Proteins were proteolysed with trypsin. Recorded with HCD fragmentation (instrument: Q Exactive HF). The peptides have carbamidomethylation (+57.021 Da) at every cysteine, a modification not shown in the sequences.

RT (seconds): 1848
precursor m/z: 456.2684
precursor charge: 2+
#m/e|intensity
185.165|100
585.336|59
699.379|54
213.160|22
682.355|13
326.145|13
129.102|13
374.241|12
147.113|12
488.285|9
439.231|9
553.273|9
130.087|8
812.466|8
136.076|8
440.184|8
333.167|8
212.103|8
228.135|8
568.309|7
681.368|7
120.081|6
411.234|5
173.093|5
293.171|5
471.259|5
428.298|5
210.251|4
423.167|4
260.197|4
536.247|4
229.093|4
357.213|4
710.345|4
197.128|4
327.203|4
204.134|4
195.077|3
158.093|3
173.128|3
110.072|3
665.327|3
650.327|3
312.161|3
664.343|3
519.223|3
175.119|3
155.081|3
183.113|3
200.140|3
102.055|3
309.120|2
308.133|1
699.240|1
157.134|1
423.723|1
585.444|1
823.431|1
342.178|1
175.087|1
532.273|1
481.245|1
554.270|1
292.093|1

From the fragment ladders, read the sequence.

The precursor is at m/z 456.2684, its charge is 2+, and its neutral mass is 910.522 Da.

We read the y series from the C-terminus, starting from water plus a proton (19.018):
y1 147.113: +128.095 = K
y2 260.197: +113.084 = L/I
y3 374.241: +114.044 = N
y4 488.285: +114.044 = N
y5 585.336: +97.051 = P
y6 699.379: +114.043 = N
y7 812.466: +113.087 = L/I
Remainder from the last y ion to MH+: 99.06 = V

From a start of one proton (1.007), the b ions read from the N-terminal end:
b2 213.160: +212.153 = perhaps L/I + V (order unknown)
b3 327.203: +114.043 = N

Match: VINPNNLK, calculated mass 910.524 Da. Telling L from I takes more than these masses.

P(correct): 99%
Interpreted peaks:
147.113 → y1
260.197 → y2
374.241 → y3
488.285 → y4
585.336 → y5
293.171 → y5²⁺
699.379 → y6
812.466 → y7
213.160 → b2
327.203 → b3
129.102 → y1-H2O
130.087 → y1-NH3
357.213 → y3-NH3
471.259 → y4-NH3
568.309 → y5-NH3
682.355 → y6-NH3
185.165 → a2
200.140 → int(IN-CO)
212.103 → int(NP)
228.135 → int(IN)
229.093 → int(NN)
326.145 → int(NPN)
342.178 → int(NNL)
439.231 → int(INPN)